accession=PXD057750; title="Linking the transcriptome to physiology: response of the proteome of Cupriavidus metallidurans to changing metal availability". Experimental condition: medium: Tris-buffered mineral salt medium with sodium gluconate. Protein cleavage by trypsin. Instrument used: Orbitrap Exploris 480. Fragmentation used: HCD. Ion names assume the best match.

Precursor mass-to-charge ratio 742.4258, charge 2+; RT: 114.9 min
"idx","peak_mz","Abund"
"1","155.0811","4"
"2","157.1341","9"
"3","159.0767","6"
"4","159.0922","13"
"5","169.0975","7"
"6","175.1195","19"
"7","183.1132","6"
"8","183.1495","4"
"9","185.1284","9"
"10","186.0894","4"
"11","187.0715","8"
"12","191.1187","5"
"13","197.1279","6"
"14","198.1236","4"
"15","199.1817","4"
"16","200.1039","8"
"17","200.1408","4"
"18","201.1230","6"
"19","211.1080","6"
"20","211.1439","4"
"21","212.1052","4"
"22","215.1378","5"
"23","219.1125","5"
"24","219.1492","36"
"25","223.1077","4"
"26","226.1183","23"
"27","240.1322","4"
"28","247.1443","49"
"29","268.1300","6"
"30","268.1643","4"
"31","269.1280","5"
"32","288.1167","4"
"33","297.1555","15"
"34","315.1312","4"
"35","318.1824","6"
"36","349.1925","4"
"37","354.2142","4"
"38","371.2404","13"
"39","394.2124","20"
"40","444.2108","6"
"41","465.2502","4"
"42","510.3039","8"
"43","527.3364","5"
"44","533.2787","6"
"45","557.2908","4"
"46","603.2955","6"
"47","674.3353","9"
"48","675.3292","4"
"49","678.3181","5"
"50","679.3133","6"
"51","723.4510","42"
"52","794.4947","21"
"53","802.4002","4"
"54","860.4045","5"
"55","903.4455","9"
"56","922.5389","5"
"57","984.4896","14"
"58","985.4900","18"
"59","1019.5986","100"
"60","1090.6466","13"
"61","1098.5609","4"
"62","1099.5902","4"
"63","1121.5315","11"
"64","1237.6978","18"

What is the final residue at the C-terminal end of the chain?
Residue: arginine (R).

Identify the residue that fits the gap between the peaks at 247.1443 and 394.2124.
Gap: 147.0681 | Match: phenylalanine (F) | Residue mass: 147.0684

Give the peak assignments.
y1 (175.12), y3 (371.24), y5 (527.34), y7 (723.45), y8 (794.49), y9 (922.54), y10 (1019.60), y10++ (510.30), y11 (1090.65), y12 (1237.70), b2 (247.14), b3 (394.21), b4 (465.25), y3-NH3 (354.21), a2 (219.15), int AP (169.10), int FA-CO (191.12), int PV (197.13), int PQ-CO (198.12), int QA (200.10), int FA (219.11), int PQ (226.12), int APV (268.16), int APQ (297.16), int VFA (318.18)

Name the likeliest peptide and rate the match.
FVFAPQAPVGVPVR
Chance of being right: 0.99
Other possibilities: n/a

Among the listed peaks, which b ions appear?
b2, b3 and b4.

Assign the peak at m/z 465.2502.
m/z 465.2502 is due to b4, that is, the first 4 residues (FVFA), charge 1+.

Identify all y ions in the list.
y1, y3, y5, y7, y8, y9, y10, y11 and y12.